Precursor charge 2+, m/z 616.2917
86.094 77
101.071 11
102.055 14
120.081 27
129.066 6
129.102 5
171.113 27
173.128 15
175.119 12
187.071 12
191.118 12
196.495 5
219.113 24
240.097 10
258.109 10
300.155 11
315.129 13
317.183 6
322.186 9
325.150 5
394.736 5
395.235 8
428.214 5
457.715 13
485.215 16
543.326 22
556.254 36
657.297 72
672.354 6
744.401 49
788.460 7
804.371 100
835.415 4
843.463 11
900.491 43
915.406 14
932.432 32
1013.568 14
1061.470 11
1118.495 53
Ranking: {"IGEQFTAM(diox)FR": "90%"}
Modified residues: dioxidation on M8; Molecular formula: C54H82N14O17S; Bond coverage: 9 of 9; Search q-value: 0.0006; Neutral mass: 1230.569 Da; Residues the ladder does not order: none
Annotated peaks: Imm-L/I at 86.094; Imm-Q at 101.071; Imm-E at 102.055; Imm-F at 120.081; b2 at 171.113; y1 at 175.119; internal GE at 187.071; internal EQ-H2O at 240.097; internal EQ at 258.109; b3 at 300.155; internal GEQ at 315.129; y2 at 322.186; b4 at 428.214; y7-H2O++ at 457.715; y3 at 485.215; y4 at 556.254; y5 at 657.297; y6 at 804.371; y7-NH3 at 915.406; y7 at 932.432; y8 at 1061.470; y9 at 1118.495

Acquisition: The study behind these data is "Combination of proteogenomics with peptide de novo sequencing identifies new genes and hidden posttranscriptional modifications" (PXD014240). The sample is from Sordaria macrospora. Experimental condition: strain: R19027 (wild type); genotype: wild type; genome: PRJNA391581; material: mycelium; time: 7 days; medium: BMM liquid medium; method: trypsin digestion, pH 8. Digestion was done with trypsin.